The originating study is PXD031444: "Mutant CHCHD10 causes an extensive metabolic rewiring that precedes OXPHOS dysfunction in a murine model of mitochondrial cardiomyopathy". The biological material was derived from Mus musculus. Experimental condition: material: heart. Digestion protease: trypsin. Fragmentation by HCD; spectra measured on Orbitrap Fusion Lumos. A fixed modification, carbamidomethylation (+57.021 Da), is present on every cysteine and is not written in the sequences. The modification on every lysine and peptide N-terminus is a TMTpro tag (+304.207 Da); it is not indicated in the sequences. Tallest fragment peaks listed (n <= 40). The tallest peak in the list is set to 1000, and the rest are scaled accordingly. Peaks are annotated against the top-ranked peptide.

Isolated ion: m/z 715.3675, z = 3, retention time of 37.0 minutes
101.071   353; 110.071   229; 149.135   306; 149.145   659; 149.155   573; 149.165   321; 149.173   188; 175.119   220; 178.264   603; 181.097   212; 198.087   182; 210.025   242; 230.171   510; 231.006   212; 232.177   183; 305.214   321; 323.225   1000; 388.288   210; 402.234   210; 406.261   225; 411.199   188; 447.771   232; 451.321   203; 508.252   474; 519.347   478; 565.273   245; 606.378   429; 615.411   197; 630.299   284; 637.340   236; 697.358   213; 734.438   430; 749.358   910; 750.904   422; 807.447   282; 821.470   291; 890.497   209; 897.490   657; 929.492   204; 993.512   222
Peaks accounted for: y4 (411.20) | y5 +P (508.25) | y6 +G (565.27) | y8 +PS (749.36) | b1 +T (406.26) | b2 +L (519.35) | b3 +S (606.38) | b4 +Q (734.44) | b5 +S (821.47) | b6-H2O (890.50) | immonium Q (101.07) | immonium H (110.07) | cleaved tag (305.21)
Ranked matches: {"TLSQSSESGTLPSGPPGHT": "high"}
PTMs: only the fixed ones
Theoretical neutral mass: 2143.0718 Da
Precursor mass error: +4.1 ppm
Explained intensity: 35%
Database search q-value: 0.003
Protein match: Protein NDRG2 (Ndrg2, Q9QYG0)
Residues: 348-366
Residues whose order the peaks leave open: S6-L11, P12-S13, P16-T19